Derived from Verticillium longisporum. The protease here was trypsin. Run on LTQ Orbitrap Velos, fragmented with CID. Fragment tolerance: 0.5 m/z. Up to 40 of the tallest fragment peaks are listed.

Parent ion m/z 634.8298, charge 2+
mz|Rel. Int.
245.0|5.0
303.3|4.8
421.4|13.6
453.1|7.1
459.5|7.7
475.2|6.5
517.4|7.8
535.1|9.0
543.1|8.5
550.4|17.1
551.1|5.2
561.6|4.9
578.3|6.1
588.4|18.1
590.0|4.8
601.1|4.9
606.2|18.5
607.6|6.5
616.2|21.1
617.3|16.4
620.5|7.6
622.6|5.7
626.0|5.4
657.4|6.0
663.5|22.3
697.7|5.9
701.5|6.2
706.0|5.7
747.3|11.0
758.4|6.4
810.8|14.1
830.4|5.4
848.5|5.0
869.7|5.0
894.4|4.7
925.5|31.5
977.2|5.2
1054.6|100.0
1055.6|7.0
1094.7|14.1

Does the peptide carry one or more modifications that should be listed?
None.

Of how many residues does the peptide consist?
A total of 10 residues.

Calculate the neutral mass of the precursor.
1267.645 Da, obtained as 2 × (m/z − 1.00728).

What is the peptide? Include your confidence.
{"TIEDFIEFVR": 0.99}

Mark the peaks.
y3 421.4 | y4 550.4 | a5 578.3 | b5-H2O 588.4 | b5 606.2 | p-H2O 2+ 626.0 | y5 663.5 | b6-H2O 701.5 | b7 848.5 | y7 925.5 | y8 1054.6 | y8 isotope 1055.6 | b9 1094.7

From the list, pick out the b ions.
b5, b7 and b9.

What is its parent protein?
protein disulfide-isomerase (BN1723_009343, A0A0G4KNL6), residues 72 to 81 (shared; other genes: 1).

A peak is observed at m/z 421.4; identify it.
Ion: y3. m/z: 421.4. Corresponds to the last 3 residues (FVR), charge 1+.

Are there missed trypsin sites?
Zero.